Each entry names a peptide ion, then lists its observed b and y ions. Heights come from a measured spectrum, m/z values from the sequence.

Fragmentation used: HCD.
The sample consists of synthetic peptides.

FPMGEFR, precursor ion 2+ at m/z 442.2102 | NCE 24
    (175.12,1) <y1>
    (245.13,10) <b2>
    (322.19,6) <y2>
    (368.68,100) <y6²⁺>
    (376.17,3) <b3>
    (508.25,22) <y4>
    (639.29,44) <y5>
    (736.34,19) <y6>

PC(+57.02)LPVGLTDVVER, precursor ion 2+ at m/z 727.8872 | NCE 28
    (175.12,3) <y1>
    (258.09,76) <b2>
    (304.16,1) <y2>
    (371.17,78) <b3>
    (403.23,1) <y3>
    (468.23,3) <b4>
    (502.30,5) <y4>
    (542.80,14) <y10²⁺>
    (567.30,7) <b5>
    (599.35,14) <y11²⁺>
    (617.33,2) <y5>
    (624.32,2) <b6>
    (679.36,1) <y12²⁺>
    (718.37,9) <y6>
    (737.40,2) <b7>
    (831.46,4) <y7>
    (838.45,1) <b8>
    (888.48,18) <y8>
    (953.48,1) <b9>
    (987.55,6) <y9>
    (1084.60,100) <y10>
    (1151.61,1) <b11>
    (1197.68,18) <y11>
    (1280.66,1) <b12>
    (1357.71,3) <y12>

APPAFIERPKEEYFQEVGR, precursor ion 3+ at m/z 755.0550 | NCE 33
    (169.10,13) <b2>
    (175.12,2) <y1>
    (232.14,1) <y2>
    (266.15,3) <b3>
    (331.21,3) <y3>
    (337.19,1) <b4>
    (460.25,1) <y4>
    (484.26,1) <b5>
    (588.31,2) <y5>
    (691.34,1) <y11²⁺>
    (726.38,1) <b7>
    (735.38,2) <y6>
    (769.39,5) <y12²⁺>
    (833.91,3) <y13²⁺>
    (890.45,7) <y14²⁺>
    (898.44,3) <y7>
    (963.99,16) <y15²⁺>
    (999.51,16) <y16²⁺>
    (1027.48,3) <y8>
    (1048.03,100) <y17²⁺>
    (1096.56,1) <y18²⁺>
    (1156.53,1) <y9>
    (1381.67,4) <y11>

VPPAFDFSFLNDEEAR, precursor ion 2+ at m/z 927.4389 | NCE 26
    (175.12,1) <y1>
    (197.13,11) <b2>
    (246.16,2) <y2>
    (294.18,1) <b3>
    (365.22,3) <b4>
    (375.20,1) <y3>
    (504.24,2) <y4>
    (512.29,3) <b5>
    (619.27,1) <y5>
    (627.31,2) <b6>
    (733.31,3) <y6>
    (745.33,1) <y12²⁺>
    (774.38,2) <b7>
    (829.38,11) <y14²⁺>
    (846.40,3) <y7>
    (861.41,1) <b8>
    (877.90,100) <y15²⁺>
    (993.46,3) <y8>
    (1008.48,1) <b9>
    (1080.50,5) <y9>
    (1121.57,1) <b10>
    (1227.56,5) <y10>
    (1235.61,1) <b11>
    (1342.59,4) <y11>
    (1350.64,1) <b12>
    (1479.68,1) <b13>
    (1489.66,2) <y12>
    (1560.70,1) <y13>
    (1657.75,8) <y14>